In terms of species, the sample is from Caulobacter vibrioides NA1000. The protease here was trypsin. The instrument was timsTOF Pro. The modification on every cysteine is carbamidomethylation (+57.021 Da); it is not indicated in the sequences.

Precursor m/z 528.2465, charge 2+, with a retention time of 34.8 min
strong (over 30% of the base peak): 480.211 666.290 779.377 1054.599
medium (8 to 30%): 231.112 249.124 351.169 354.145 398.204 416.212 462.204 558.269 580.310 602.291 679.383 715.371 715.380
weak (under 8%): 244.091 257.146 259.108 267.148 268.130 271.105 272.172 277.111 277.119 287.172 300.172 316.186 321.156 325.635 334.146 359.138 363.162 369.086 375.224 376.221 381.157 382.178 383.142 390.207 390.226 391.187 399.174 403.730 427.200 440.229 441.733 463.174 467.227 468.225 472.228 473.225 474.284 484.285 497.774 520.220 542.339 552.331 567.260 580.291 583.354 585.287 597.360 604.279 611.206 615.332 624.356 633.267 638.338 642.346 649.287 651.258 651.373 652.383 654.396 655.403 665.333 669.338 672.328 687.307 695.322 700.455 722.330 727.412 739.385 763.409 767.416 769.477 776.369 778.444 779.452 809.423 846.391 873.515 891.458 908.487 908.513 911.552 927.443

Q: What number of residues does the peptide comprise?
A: It contains 8 residues.

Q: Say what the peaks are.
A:
  351.17 y3
  480.21 y4
  666.29 y5
  779.38 y6
  277.12 b2
  390.21 b3
  287.17 y3-CH4SO
  334.15 y3-NH3
  416.21 y4-CH4SO
  462.20 y4-H2O
  602.29 y5-CH4SO
  715.38 y6-CH4SO
  259.11 b2-H2O
  558.27 b4-H2O
  687.31 b5-H2O
  249.12 a2

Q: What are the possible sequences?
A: EFIWEM[Oxidation]GK (0.98)

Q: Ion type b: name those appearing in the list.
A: b2 and b3.

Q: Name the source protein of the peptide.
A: Deoxyhypusine synthase-like protein (CC_0359, Q9AB72), residues 182 to 189.

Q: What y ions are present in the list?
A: y3, y4, y5 and y6.